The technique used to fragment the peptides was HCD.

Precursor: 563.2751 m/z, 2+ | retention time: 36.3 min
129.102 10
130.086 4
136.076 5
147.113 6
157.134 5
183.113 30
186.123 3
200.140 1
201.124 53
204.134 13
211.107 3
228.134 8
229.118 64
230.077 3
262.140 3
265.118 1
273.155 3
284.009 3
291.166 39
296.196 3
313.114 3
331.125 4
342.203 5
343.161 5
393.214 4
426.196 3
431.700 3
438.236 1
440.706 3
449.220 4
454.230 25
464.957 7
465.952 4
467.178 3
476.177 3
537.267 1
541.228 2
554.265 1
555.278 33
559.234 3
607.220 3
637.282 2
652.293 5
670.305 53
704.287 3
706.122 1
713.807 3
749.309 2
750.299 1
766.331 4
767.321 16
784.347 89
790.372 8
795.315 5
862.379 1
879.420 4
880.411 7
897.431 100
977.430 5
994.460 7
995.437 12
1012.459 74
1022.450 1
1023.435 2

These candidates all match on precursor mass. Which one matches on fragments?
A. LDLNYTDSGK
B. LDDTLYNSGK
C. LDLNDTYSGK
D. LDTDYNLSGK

Option C. In terms of matched b and y ions, the counts are 10 for A, 7 for B, 12 for C and 7 for D.

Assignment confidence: 0.99
Assignments: [(897.431, "y8"), (784.347, "y7"), (1012.459, "y9"), (229.118, "b2"), (201.124, "a2"), (670.305, "y6"), (291.166, "y3"), (555.278, "y5"), (454.230, "y4"), (767.321, "y7-NH3"), (204.134, "y2"), (995.437, "y9-NH3"), (129.102, "y1-H2O"), (228.134, "internal-LN"), (880.411, "y8-NH3"), (147.113, "y1"), (343.161, "internal-DLN"), (342.203, "b3"), (652.293, "y6-H2O"), (136.076, "immonium Y"), (766.331, "y7-H2O"), (879.420, "y8-H2O"), (449.220, "y8 2+"), (331.125, "internal-NDT"), (130.086, "y1-NH3"), (211.107, "b2-H2O"), (186.123, "y2-H2O"), (313.114, "internal-NDT-H2O"), (273.155, "y3-H2O"), (440.706, "y8-NH3 2+"), (230.077, "internal-ND"), (467.178, "internal-DTYS"), (537.267, "y5-H2O"), (554.265, "p-H2O 2+"), (200.140, "internal-LN-CO"), (438.236, "b4-H2O"), (265.118, "internal-TY")]